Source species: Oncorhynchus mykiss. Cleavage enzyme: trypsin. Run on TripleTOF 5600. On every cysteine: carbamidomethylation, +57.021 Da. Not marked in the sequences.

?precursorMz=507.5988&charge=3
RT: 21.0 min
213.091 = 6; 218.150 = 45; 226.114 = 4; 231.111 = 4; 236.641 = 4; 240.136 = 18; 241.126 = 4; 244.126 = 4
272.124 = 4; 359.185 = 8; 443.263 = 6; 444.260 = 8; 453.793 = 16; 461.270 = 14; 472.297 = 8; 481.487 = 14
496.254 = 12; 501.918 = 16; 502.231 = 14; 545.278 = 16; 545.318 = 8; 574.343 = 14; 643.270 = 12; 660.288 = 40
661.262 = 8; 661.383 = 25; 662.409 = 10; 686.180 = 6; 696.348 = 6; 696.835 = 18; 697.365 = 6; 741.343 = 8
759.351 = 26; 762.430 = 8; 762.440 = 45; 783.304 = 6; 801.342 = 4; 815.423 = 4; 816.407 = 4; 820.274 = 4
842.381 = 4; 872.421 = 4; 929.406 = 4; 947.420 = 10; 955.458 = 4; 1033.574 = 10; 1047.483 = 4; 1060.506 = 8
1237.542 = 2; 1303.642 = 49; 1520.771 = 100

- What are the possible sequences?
  1. KETEGDVTSIKDAK - 0.99

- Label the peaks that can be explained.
  218.150 y2
240.136 b2-H2O
272.124 GDV internal
359.185 b3
443.263 y4-H2O
461.270 y4
501.918 precursor-NH3+++
660.288 b6
661.383 y6
696.835 y13++
741.343 b7-H2O
759.351 b7
762.440 y7
842.381 b8-H2O
929.406 b9-H2O
947.420 b9
1060.506 b10
1303.642 b12
1520.771 precursor

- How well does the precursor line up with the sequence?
  Using the theoretical m/z of 507.5983, one obtains an error of +1.1 ppm.